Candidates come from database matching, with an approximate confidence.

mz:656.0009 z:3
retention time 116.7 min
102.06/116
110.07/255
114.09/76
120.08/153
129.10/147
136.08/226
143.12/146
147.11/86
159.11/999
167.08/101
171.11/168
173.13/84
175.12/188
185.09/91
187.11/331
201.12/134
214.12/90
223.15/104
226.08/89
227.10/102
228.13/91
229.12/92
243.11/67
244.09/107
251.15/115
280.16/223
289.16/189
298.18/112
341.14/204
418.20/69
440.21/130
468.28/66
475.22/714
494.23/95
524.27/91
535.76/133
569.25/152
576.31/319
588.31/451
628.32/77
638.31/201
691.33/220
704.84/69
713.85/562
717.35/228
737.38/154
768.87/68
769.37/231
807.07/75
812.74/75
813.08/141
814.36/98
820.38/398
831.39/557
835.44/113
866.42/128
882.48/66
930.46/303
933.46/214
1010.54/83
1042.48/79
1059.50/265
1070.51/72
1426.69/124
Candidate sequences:
1. VAPSLPENVEVNELGENR, probability 99%
PTMs: none | Precursor error: +0.3 ppm | Matched intensity: 41% | Cleavages seen: 11 of 17
Assigned peaks: 175.12: y1 | 289.16: y2 | 418.20: y3 | 475.22: y4 | 588.31: y5 | 717.35: y6 | 831.39: y7 | 930.46: y8 | 1059.50: y9 | 171.11: b2 | 468.28: b5 | 814.36: y7-NH3 | 1042.48: y9-NH3 | 143.12: a2 | 280.16: PSL-H2O internal | 298.18: PSL internal | 341.14: PEN internal | 440.21: PENV internal | 524.27: PSLPE internal | 569.25: PENVE internal | 638.31: PSLPEN internal | 102.06: imm(E)

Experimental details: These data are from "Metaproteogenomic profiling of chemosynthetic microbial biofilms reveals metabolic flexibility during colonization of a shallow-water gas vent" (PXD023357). The sample: organism: microbial mat metagenome (Epsilon- and Gammaproteobacteria); material: filamentous microbial biofilm; setting: shallow-water marine gas vent, about 3 m depth; extract: total protein, Laemmli buffer and urea, in-gel trypsin digest; method: label-free nanoLC-MS/MS, C18, Q Exactive HF, data-dependent acquisition. Proteins were proteolysed with trypsin.